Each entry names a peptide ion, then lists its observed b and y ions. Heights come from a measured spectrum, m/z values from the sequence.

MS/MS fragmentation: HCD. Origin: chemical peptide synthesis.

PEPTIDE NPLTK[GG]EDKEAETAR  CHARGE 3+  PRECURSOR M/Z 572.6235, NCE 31
> 175.119|9.0 y(1)
> 212.103|10.0 b(2)
> 325.187|11.0 b(3)
> 347.204|8.0 y(3)
> 402.714|8.0 y(7)²⁺
> 460.228|15.0 y(8)²⁺
> 476.246|17.0 y(4)
> 524.749|5.0 y(9)²⁺
> 547.283|34.0 y(5)
> 620.812|5.0 b(10)²⁺
> 645.818|21.0 y(10)²⁺
> 676.326|20.0 y(6)
> 696.342|100.0 y(11)²⁺
> 752.884|68.0 y(12)²⁺
> 801.410|57.0 y(13)²⁺

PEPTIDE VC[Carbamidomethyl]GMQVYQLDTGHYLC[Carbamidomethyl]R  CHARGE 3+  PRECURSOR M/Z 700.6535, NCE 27
> 260.106|38.0 b(2)
> 317.128|34.0 b(3)
> 448.168|7.0 b(4)
> 448.234|9.0 y(3)
> 567.772|10.0 y(9)²⁺
> 576.227|13.0 b(5)
> 611.297|21.0 y(4)
> 631.801|16.0 y(10)²⁺
> 675.295|9.0 b(6)
> 713.333|61.0 y(11)²⁺
> 762.867|31.0 y(12)²⁺
> 826.896|37.0 y(13)²⁺
> 892.416|19.0 y(14)²⁺
> 906.425|21.0 y(7)
> 920.927|100.0 y(15)²⁺
> 1000.942|20.0 y(16)²⁺
> 1021.452|27.0 y(8)
> 1134.536|14.0 y(9)
> 1262.595|9.0 y(10)
> 1425.658|19.0 y(11)

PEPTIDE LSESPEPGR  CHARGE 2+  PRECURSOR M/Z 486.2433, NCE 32
> 175.119|11.0 y(1)
> 201.123|30.0 b(2)
> 232.140|2.0 y(2)
> 278.148|26.0 y(5)²⁺
> 321.664|7.0 y(6)²⁺
> 329.193|52.0 y(3)
> 330.166|4.0 b(3)
> 417.198|6.0 b(4)
> 458.236|7.0 y(4)
> 555.289|100.0 y(5)
> 642.321|68.0 y(6)
> 771.363|55.0 y(7)
> 858.395|51.0 y(8)

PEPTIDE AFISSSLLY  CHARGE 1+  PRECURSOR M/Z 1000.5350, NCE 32
> 182.081|3.0 y(1)
> 219.113|100.0 b(2)
> 295.165|19.0 y(2)
> 332.197|75.0 b(3)
> 419.229|72.0 b(4)
> 495.281|1.0 y(4)
> 506.261|13.0 b(5)
> 593.293|31.0 b(6)
> 706.377|15.0 b(7)
> 819.461|3.0 b(8)

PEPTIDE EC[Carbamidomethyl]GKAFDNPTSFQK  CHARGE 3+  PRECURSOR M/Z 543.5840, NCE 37
> 147.113|35.0 y(1)
> 275.171|33.0 y(2)
> 290.081|9.0 b(2)
> 354.190|50.0 y(6)²⁺
> 422.240|32.0 y(3)
> 509.272|71.0 y(4)
> 510.216|32.0 b(9)²⁺
> 546.234|4.0 b(5)
> 604.256|4.0 b(11)²⁺
> 610.320|75.0 y(5)
> 693.302|9.0 b(6)
> 707.372|100.0 y(6)
> 808.329|15.0 b(7)
> 821.415|5.0 y(7)
> 922.372|3.0 b(8)
> 936.442|3.0 y(8)
> 1083.510|3.0 y(9)

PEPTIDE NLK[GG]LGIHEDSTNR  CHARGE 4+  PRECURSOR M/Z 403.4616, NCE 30
> 175.119|20.0 y(1)
> 228.134|17.0 b(2)
> 235.640|6.0 b(3)²⁺
> 289.162|19.0 y(2)
> 390.210|16.0 y(3)
> 429.689|100.0 y(7)²⁺
> 461.904|3.0 y(11)³⁺
> 470.272|14.0 b(3)
> 477.242|36.0 y(4)
> 486.231|10.0 y(8)²⁺
> 499.599|6.0 y(12)³⁺
> 514.741|77.0 y(9)²⁺
> 571.283|73.0 y(10)²⁺
> 592.269|41.0 y(5)
> 721.311|66.0 y(6)
> 858.370|26.0 y(7)
> 1028.476|7.0 y(9)

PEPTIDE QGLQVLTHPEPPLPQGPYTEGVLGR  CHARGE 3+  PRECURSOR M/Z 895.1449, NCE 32
> 175.119|10.1 y(1)
> 186.087|18.0 b(2)
> 232.140|9.0 y(2)
> 299.171|32.6 b(3)
> 345.224|9.0 y(3)
> 427.230|7.9 b(4)
> 444.293|2.2 y(4)
> 496.264|9.0 y(9)²⁺
> 501.314|30.3 y(5)
> 526.298|2.2 b(5)
> 552.296|3.4 b(10)²⁺
> 600.822|9.0 b(11)²⁺
> 630.357|15.7 y(6)
> 637.330|77.5 y(12)²⁺
> 649.349|4.5 b(12)²⁺
> 731.405|21.4 y(7)
> 790.925|84.3 y(15)²⁺
> 877.489|23.6 b(8)
> 894.468|11.2 y(8)
> 991.521|56.2 y(9)
> 1048.542|98.9 y(10)
> 1079.568|2.2 y(20)²⁺
> 1103.584|14.6 b(10)
> 1176.601|16.9 y(11)
> 1273.654|100.0 y(12)
> 1386.738|4.5 y(13)
> 1410.774|19.1 b(13)
> 1483.790|3.4 y(14)
> 1580.843|10.1 y(15)
> 1806.938|3.4 y(17)

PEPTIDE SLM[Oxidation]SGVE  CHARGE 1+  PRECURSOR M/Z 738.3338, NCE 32
> 148.060|29.0 y(1)
> 201.123|56.5 b(2)
> 247.129|26.1 y(2)
> 348.159|100.0 b(3)
> 435.191|34.8 b(4)
> 492.212|91.3 b(5)
> 538.218|46.4 y(5)
> 591.281|49.3 b(6)